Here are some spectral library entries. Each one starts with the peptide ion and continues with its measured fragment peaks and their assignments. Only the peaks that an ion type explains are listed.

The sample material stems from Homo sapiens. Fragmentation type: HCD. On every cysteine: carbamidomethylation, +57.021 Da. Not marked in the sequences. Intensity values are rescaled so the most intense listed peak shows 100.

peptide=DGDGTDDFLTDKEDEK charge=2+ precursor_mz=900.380
129.104 [26%] [y1-H2O+]
130.088 [7%] [y1-NH3+]
147.114 [26%] [y1+]
173.057 [10%] [b2+]
258.146 [54%] [y2-H2O+]
276.157 [79%] [y2+]
288.085 [9%] [b3+]
345.108 [9%] [b4+]
373.176 [5%] [y3-H2O+]
389.135 [7%] [internal-DGTD]
391.185 [12%] [y3+]
428.143 [22%] [b5-H2O+]
446.155 [8%] [b5+]
520.231 [23%] [y4+]
543.172 [11%] [b6-H2O+]
561.183 [8%] [b6+]
562.788 [6%] [y9++]
648.325 [54%] [y5+]
658.202 [25%] [b7-H2O+]
676.211 [12%] [b7+]
677.806 [7%] [y11++]
728.340 [12%] [y12++]
747.842 [13%] [y13-H2O++]
756.843 [100%] [y13++]
763.350 [34%] [y6+]
814.357 [26%] [y14++]
823.279 [11%] [b8+]
833.873 [9%] [y15-H2O++]
842.870 [57%] [y15++]
846.384 [11%] [y7-H2O+]
864.397 [87%] [y7+]
891.378 [52%] [precursor-H2O++]
936.354 [9%] [b9+]
977.489 [47%] [y8+]
1124.555 [46%] [y9+]
1239.579 [25%] [y10+]
1354.617 [31%] [y11+]
1524.602 [19%] [b14+]
Probability correct: 99%

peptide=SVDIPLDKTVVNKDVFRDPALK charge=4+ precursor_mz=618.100
120.081 [10%] [imm(F)]
129.102 [32%] [y1-H2O+]
130.086 [11%] [y1-NH3+]
147.112 [12%] [y1+]
159.112 [100%] [a2+]
169.097 [9%] [b2-H2O+]
173.128 [4%] [internal-TV-CO]
183.113 [3%] [internal-TV-H2O]
183.149 [18%] [internal-IP-CO]
187.107 [23%] [b2+]
201.123 [37%] [internal-TV]
211.143 [7%] [internal-IP]
229.117 [5%] [internal-DI]
244.129 [6%] [internal-DK]
260.196 [8%] [y2+]
282.180 [5%] [internal-PAL]
302.134 [30%] [b3+]
326.170 [16%] [internal-DIP]
428.286 [43%] [y4+]
454.266 [8%] [internal-PLDK]
473.279 [3%] [y8++]
518.271 [4%] [internal-DVFR]
555.310 [3%] [internal-PLDKT]
651.856 [3%] [y11++]
654.378 [4%] [internal-PLDKTV]
685.724 [13%] [y18+++]
701.390 [4%] [y12++]
750.927 [3%] [y13++]
751.427 [3%] [y13++ isotope]
792.943 [3%] [y14-NH3++]
801.456 [8%] [y14++]
846.479 [4%] [y7+]
850.462 [3%] [b8-H2O+]
865.496 [4%] [y15++]
923.013 [8%] [y16++]
945.544 [4%] [y8+]
955.027 [5%] [b17-H2O++]
979.551 [3%] [y17++]
980.056 [5%] [y17++ isotope]
1028.082 [7%] [y18++]
1060.576 [6%] [y9+]
1302.707 [5%] [y11+]
1401.768 [3%] [y12+]
Probability correct: 99%